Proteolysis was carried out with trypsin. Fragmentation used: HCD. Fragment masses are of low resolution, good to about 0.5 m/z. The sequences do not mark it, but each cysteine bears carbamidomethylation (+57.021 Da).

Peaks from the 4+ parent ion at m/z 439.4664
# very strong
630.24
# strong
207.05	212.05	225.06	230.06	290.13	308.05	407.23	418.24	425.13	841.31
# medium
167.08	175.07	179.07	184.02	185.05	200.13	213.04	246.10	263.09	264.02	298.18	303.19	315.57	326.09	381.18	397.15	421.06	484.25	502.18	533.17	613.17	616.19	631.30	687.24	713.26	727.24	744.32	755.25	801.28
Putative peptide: HSTVFDNLPNPDDRK
Conf.: 99%
Chemical formula: C75H115N23O26
Calculated mass: 1753.8384 Da
Error: -1.1 ppm
Bonds covered: 11 of 14
Measured neutral mass: 1753.836 Da
Labelled peaks:
- y2, 303.19
- y3, 418.24
- y4, 533.17
- y5, 630.24
- y5(2+), 315.57
- y6, 744.32
- y7, 841.31
- y7(2+), 421.06
- b2, 225.06
- b3, 326.09
- b4, 425.13
- b6, 687.24
- b7, 801.28
- b2-18, 207.05
- b3-18, 308.05
- a3, 298.18
- a4, 397.15
- y6-17 or b13(2+), 727.24
- y5 13C, 631.30